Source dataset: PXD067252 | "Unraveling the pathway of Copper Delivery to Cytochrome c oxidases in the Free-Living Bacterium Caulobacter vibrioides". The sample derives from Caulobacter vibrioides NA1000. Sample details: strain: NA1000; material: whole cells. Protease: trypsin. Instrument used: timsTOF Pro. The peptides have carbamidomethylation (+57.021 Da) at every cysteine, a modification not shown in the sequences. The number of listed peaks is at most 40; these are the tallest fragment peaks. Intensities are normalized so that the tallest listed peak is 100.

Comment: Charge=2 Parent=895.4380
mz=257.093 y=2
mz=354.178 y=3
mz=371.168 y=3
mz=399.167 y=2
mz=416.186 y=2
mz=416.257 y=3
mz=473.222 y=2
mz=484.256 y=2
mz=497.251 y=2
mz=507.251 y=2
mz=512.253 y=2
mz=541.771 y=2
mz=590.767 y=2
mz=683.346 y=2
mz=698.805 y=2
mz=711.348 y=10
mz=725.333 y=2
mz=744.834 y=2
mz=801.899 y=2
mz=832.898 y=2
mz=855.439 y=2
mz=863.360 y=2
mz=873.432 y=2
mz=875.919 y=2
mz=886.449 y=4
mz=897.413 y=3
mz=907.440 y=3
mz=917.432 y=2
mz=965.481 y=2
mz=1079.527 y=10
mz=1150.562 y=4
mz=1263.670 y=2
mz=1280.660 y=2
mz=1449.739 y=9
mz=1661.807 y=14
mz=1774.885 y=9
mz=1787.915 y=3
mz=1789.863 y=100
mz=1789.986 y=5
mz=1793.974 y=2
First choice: GAPDWLASHYEFQIR (0.99)
Precursor mass error: +1.7 ppm; Bonds covered: 6 of 14; Measured neutral mass: 1788.861 Da; Stretches of unproven order: G1-A2, P3-D4, W5-L6, S8-H9, Y10-F12, Q13-R15
Explained peaks:
| m/z | ion |
|---|---|
| 416.257 | y3 |
| 855.439 | y6 |
| 1079.527 | y8 |
| 1150.562 | y9 |
| 1449.739 | y11 |
| 1661.807 | y13 |
| 711.348 | b7 |
| 917.432 | b9-H2O |
| 1789.863 | precursor |
| 399.167 | int PDW |
| 512.253 | int PDWL |